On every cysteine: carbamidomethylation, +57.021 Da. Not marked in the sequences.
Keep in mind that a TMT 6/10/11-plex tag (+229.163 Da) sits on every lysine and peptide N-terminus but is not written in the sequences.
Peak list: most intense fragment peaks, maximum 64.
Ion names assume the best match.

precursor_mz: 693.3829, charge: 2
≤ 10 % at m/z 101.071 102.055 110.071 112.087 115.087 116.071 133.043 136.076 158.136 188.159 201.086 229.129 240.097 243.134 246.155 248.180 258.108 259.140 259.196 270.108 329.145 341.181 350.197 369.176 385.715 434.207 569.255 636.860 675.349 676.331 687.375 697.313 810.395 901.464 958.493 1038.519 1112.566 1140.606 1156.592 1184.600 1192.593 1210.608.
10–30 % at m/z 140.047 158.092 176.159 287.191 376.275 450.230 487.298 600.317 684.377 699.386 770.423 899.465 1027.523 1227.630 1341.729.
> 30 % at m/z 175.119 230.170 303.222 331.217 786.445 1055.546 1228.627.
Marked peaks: 175.119 [y1], 246.155 [y2], 487.298 [y4], 687.375 [y6], 786.445 [y7], 901.464 [y8], 958.493 [y9], 1055.546 [y10], 331.217 [b1], 600.317 [b4], 699.386 [b5], 770.423 [b6], 899.465 [b7], 1027.523 [b8], 1140.606 [b9], 158.092 [y1-NH3], 229.129 [y2-NH3], 1038.519 [y10-NH3], 303.222 [a1], 684.377 [precursor-H2O^2], 201.086 [int AE], 240.097 [int EQ-H2O], 258.108 [int EQ], 270.108 [int PGD], 329.145 [int AEQ], 369.176 [int PGDV], 569.255 [int PGDVAE], 101.071 [immonium Q], 102.055 [immonium E], 112.087 [immonium R-NH3], 230.170 [tag ion]
Putative IDs:
  TPGDVAEQIAR	0.99
Modified residues: only the fixed ones
Theoretical neutral mass: 1384.7513 Da
Explained intensity: 65%
Backbone bonds with an ion: 10 of 10
From protein: VWFA domain-containing protein (NEMVEDRAFT_v1g207953, A7S7E3)
Location: 4979-4989
Protein's organism: Nematostella vectensis
Neutral mass: 1384.751 Da

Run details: The analysed material came from Nematostella vectensis. Conditions of this sample: material: decellularized mesoglea (extracellular matrix). The protease used was trypsin. Analysis was carried out on Q Exactive.